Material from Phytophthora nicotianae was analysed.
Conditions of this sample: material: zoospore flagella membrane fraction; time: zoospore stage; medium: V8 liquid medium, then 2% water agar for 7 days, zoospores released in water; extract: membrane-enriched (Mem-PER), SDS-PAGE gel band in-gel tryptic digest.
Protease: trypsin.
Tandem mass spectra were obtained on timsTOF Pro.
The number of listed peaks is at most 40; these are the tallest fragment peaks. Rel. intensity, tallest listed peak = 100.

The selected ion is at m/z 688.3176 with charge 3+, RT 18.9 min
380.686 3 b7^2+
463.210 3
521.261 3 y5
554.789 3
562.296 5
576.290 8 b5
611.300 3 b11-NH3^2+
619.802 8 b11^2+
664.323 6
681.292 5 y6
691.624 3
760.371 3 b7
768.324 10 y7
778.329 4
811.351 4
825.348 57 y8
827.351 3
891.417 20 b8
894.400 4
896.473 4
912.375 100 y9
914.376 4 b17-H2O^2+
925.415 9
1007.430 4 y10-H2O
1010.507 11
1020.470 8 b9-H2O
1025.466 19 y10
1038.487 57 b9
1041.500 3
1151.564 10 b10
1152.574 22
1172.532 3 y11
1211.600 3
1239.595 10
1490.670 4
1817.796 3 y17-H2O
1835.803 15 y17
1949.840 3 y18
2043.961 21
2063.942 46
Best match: INPHNPSMFISGSC[+57.0215]DSTAK [99%]
Modified residues: carbamidomethylation on C14
Elemental formula: C86H135N25O30S2
Cleavages seen: 11 of 18
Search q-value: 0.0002
Measured neutral mass: 2061.931 Da
Specificity: one end was not made by the enzyme